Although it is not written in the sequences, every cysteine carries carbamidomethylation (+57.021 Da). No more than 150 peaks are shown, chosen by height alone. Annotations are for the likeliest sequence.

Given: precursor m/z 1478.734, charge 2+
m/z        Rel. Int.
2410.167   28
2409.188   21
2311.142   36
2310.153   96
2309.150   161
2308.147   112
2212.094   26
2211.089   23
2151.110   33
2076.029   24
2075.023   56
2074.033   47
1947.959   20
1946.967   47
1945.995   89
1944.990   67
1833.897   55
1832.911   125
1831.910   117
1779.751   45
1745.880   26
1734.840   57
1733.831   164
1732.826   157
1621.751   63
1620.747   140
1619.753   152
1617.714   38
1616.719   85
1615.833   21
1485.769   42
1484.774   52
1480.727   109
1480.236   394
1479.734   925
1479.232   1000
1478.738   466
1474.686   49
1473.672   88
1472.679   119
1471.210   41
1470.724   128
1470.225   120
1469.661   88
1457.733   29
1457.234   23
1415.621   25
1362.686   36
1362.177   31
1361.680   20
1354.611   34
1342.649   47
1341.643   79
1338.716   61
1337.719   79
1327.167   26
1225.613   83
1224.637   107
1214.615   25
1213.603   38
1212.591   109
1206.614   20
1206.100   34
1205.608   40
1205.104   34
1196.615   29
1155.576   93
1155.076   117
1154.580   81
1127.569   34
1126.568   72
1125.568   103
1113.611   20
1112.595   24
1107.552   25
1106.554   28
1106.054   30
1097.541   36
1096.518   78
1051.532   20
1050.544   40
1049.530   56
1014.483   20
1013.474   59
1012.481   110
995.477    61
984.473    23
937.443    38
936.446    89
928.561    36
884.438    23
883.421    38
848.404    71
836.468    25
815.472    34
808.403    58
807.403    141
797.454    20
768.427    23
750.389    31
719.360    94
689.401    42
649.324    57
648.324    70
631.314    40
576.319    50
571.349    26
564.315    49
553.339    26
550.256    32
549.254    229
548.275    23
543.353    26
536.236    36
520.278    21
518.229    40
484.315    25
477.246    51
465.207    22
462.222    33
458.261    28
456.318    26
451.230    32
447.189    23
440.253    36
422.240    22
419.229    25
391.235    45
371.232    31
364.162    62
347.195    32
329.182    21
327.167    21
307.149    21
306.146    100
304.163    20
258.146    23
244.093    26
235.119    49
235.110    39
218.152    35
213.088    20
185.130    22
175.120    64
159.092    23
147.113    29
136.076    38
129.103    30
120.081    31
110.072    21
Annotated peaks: y1+ (175.120); y2+ (304.163); y3+ (451.230); y4+ (564.315); y6+ (750.389); y7+ (807.403); y8+ (936.446); y9+ (1049.530); y10+ (1212.591); y11+ (1341.643); y12+ (1472.679); y13+ (1619.753); y14+ (1732.826); y15+ (1831.910); y16+ (1944.990); y17+ (2074.033); y18+ (2211.089); y18++ (1106.054); y19+ (2308.147); y19++ (1154.580); y20+ (2409.188); y20++ (1205.104); y23++ (1361.680); b2+ (235.110); b3+ (306.146); b4+ (419.229); b5+ (548.275); b9+ (1012.481); b10+ (1125.568); b11+ (1224.637); b12+ (1337.719); b13+ (1484.774); b14+ (1615.833); y18-NH3++ (1097.541); b6-H2O+ (631.314); a4+ (391.235); a5+ (520.278); prec-NH3++ (1470.225); prec++ (1478.738); int(AI) (185.130); int(PH) (235.119); int(EGG) (244.093); int(PHE) (364.162); int(PHEI) (477.246); int(PHEIV) (576.319); int(PHEIVL) (689.401); imm. H (110.072); imm. F (120.081); imm. Y (136.076); b3+ 13C (307.149); y7+ 13C (808.403); y8+ 13C (937.443); y18++ 13C (1106.554); b10+ 13C (1126.568); b10+ 13C2 (1127.569); y19++ 13C (1155.076); y19++ 13C2 (1155.576); y20++ 13C (1205.608); y20++ 13C2 (1206.100); y10+ 13C (1213.603); y10+ 13C2 (1214.615); b12+ 13C (1338.716); y11+ 13C (1342.649); y23++ 13C (1362.177); y23++ 13C2 (1362.686); prec-NH3++ 13C (1470.724); y12+ 13C (1473.672); y12+ 13C2 (1474.686); prec++ 13C (1479.232); prec++ 13C2 (1479.734); prec++ 13C3 (1480.236); b13+ 13C (1485.769); y13+ 13C (1620.747); y13+ 13C2 (1621.751); y14+ 13C (1733.831); y14+ 13C2 (1734.840); y15+ 13C (1832.911); y16+ 13C (1945.995); y17+ 13C (2075.023); y17+ 13C2 (2076.029); y18+ 13C (2212.094); y19+ 13C (2309.150); y19+ 13C2 (2310.153); y19+ 13C3 (2311.142)
Rank 1: YAAIETPHEIVLFMEYIEGGELFER
Estimated confidence: near certain, 99%
Modifications: none
Chemical formula: C137H202N30O41S
Bonds covered: 22 of 24
Species: Homo sapiens
Neutral mass: 2955.453 Da
Order taken from the database: Y1-A2, G20-E21

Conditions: Organism of origin: Homo sapiens. Fragmentation type: HCD.